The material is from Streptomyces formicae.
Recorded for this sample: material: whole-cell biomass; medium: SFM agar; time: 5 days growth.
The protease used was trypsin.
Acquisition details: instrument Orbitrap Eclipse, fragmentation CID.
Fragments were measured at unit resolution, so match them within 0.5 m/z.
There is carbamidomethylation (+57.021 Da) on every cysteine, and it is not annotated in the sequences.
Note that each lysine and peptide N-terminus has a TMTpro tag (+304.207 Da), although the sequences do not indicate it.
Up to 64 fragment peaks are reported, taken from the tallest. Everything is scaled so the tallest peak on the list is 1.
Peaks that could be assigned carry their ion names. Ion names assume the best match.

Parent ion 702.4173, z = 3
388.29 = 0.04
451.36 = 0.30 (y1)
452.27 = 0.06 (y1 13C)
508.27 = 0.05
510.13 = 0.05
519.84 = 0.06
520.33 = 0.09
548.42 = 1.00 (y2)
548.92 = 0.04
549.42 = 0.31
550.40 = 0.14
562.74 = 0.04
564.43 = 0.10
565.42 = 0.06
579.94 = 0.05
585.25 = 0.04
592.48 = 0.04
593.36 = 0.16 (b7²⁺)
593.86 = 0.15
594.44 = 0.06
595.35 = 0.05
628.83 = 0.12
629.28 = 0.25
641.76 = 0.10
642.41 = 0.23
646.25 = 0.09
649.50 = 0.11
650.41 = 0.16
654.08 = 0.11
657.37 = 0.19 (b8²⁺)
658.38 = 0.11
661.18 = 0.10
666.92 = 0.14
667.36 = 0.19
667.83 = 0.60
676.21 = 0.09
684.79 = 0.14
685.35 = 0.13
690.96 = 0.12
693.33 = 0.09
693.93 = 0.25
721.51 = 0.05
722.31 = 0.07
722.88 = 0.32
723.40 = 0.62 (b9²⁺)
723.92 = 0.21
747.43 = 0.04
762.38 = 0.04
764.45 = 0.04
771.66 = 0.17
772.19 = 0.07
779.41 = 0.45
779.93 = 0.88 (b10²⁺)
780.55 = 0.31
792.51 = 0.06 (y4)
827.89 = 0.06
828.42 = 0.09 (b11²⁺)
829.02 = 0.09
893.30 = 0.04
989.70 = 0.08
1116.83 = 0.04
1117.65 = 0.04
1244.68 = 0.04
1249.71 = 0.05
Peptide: LLSYQYLQMLPK
Probability: 90%
Molecular formula: C87[13C]14H163N17[15N]4O24S
Theoretical neutral mass: 2104.2252 Da
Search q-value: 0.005
Neutral mass: 2104.230 Da
Order taken from the database: L1-L7